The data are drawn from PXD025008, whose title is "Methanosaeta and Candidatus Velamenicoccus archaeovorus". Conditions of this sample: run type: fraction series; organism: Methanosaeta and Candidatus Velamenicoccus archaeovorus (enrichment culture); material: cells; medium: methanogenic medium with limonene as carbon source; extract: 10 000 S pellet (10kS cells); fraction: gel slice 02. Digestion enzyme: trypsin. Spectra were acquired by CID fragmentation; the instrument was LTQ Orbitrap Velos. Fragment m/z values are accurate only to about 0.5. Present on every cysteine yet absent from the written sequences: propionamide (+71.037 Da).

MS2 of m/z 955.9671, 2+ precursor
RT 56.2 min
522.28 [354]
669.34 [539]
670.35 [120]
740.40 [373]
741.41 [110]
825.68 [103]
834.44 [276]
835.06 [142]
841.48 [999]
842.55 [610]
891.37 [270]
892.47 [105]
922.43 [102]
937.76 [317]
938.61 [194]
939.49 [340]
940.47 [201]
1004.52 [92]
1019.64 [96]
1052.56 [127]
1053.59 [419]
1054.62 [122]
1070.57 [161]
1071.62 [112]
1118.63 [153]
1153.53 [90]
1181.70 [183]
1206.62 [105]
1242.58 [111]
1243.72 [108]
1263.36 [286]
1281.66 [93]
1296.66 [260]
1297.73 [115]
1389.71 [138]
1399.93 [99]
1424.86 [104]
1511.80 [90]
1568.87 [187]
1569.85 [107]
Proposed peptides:
* ENVGSQDQVITAFGGFNK	very strong, 99%
Modifications: none | Chemical formula: C83H127N23O29 | Calculated mass: 1909.9170 Da | Error: +1.4 ppm | Matched intensity: 72% | Bond coverage: 11 of 17
Assignments: {"y_5": 522.28, "y_6": 669.34, "y_6 isotope": 670.35, "y_7": 740.40, "y_7 isotope": 741.41, "y_16^2": 834.44, "y_8": 841.48, "y_8 isotope": 842.55, "b_9-18": 939.49, "b_10-18": 1052.56, "y_10": 1053.59, "y_10 isotope": 1054.62, "b_10": 1070.57, "b_10 isotope": 1071.62, "b_11-18": 1153.53, "y_11": 1181.70, "b_12": 1242.58, "b_12 isotope": 1243.72, "y_12": 1296.66, "y_12 isotope": 1297.73, "b_13": 1389.71, "y_13": 1424.86, "y_14": 1511.80, "y_15": 1568.87, "y_15 isotope": 1569.85}